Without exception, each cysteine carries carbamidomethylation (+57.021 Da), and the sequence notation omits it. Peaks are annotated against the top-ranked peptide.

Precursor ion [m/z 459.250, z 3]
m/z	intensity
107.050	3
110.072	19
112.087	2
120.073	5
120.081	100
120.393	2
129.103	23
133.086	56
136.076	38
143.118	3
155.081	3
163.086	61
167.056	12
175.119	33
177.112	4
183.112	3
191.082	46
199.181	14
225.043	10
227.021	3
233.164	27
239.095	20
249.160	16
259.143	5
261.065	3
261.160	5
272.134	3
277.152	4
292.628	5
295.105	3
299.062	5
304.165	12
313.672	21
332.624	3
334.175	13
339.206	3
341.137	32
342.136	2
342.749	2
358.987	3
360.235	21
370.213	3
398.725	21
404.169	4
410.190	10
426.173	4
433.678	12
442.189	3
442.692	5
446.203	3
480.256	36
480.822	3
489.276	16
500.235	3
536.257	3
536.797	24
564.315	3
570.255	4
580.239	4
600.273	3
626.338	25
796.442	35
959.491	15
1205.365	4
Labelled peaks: 175.119 is y1 | 360.235 is y3 | 489.276 is y4 | 626.338 is y5 | 313.672 is y5++ | 370.213 is y6++ | 796.442 is y7 | 398.725 is y7++ | 480.256 is y8++ | 536.797 is y9++ | 191.082 is b1 | 304.165 is b2 | 163.086 is a1 | 249.160 is internal-LY-CO | 277.152 is internal-LY | 334.175 is internal-LYG | 110.072 is Imm-H | 112.087 is Imm-R-NH3 | 120.081 is Imm-F | 136.076 is Imm-Y
Top hit: (+43.01)-FLLYGLHEGKR, probability 0.90
PTMs: carbamylation on the N-terminus
Formula: C64H98N18O16
Calculated monoisotopic mass: 1374.7408 Da
Intensity explained: 61%
Bond coverage: 9 of 10
Stretches of unproven order: G9-K10

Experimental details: Material from Homo sapiens was analysed. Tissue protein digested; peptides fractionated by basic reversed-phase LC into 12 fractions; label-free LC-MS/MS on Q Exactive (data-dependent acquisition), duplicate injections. Experimental condition: material: lung tissue; clinical group: adjacent non-tumor lung; method: label-free LC-MS/MS, Q Exactive, basic reversed-phase fractionation; fraction: bRPLC fraction 03. The proteins had been digested by trypsin. How were the ions fragmented? By HCD.